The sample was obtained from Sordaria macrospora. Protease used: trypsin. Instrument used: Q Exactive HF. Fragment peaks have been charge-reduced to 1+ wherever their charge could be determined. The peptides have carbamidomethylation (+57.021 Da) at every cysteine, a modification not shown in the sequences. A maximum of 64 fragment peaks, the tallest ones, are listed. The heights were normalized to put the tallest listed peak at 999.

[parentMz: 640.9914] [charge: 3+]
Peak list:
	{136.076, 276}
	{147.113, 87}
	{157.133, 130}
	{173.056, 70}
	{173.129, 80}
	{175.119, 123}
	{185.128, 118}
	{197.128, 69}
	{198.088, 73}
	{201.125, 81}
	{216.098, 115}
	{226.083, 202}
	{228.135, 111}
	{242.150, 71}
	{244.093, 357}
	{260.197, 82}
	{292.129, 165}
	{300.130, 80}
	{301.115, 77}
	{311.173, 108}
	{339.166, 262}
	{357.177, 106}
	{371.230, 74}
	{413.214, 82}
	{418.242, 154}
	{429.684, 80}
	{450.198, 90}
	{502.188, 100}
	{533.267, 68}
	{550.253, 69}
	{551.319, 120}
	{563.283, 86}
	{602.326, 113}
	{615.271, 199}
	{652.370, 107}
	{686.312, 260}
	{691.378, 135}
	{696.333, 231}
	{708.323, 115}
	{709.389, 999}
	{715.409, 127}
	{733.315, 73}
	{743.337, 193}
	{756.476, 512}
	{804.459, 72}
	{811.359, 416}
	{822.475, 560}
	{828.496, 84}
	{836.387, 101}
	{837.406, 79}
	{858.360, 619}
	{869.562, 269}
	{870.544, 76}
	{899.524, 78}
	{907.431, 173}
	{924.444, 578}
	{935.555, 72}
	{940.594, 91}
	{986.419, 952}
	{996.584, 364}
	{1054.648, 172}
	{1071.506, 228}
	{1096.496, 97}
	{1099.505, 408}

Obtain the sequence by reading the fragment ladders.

Precursor neutral mass is 1919.952 Da (m/z 640.9914, charge state 3+).

The y series goes from the C-terminus, and its starting value is water plus a proton (19.018):
y1 147.113: +128.095 = K
y2 260.197: +113.084 = L/I
y4 551.319: +291.122 = a gap (could be Q + Y, in either order)
y5 652.370: +101.051 = T
y6 709.389: +57.019 = G
y7 822.475: +113.086 = L/I
y8 935.555: +113.080 = L/I
Interval from the last y ion to the full peptide (MH+): 985.40 = a gap that this step does not resolve

b series | from N-terminus | start H+ (1.007):
b(n) 502.188: +501.181 = a gap that this step does not resolve
b(n) 615.271: +113.083 = L/I
b(n) 686.312: +71.041 = A
b(n) 743.337: +57.025 = G
b(n) 858.360: +115.023 = D
b(n) 986.419: +128.059 = Q
b(n) 1099.505: +113.086 = L/I

Result: <501.181>LAGDQLLGT<291.122>LK, incomplete where a mass is shown. Leu and Ile weigh the same, so both are written L.

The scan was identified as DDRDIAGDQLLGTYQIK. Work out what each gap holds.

DDRD weighs 501.182, for the gap of 501.181.
YQ weighs 291.122, for the gap of 291.122.
Its calculated mass is 1919.959 Da, and the precursor gives 1919.952.

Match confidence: 99%
Peak identities: 709.39 y_6, 986.42 b_9, 858.36 b_8, 822.48 y_7, 1099.51 b_10, 244.09 int. DQ, 136.08 imm(Y), 686.31 b_6, 1071.51 a_10, 615.27 b_5, 743.34 b_7, 292.13 int. YQ, 691.38 y_6-H2O, 157.13 int. IA-CO, 551.32 y_4, 185.13 int. IA, 216.10 int. DQ-CO, 652.37 y_5, 357.18 int. DQL, 502.19 b_4, 450.20 int. GTYQ, 147.11 y_1, 260.20 y_2, 429.68 b_8(2+), 301.12 int. GDQ, 371.23 y_3-NH3, 935.56 y_8, 804.46 y_7-H2O, 242.15 int. QL, 173.06 int. GD, 550.25 b_10(2+)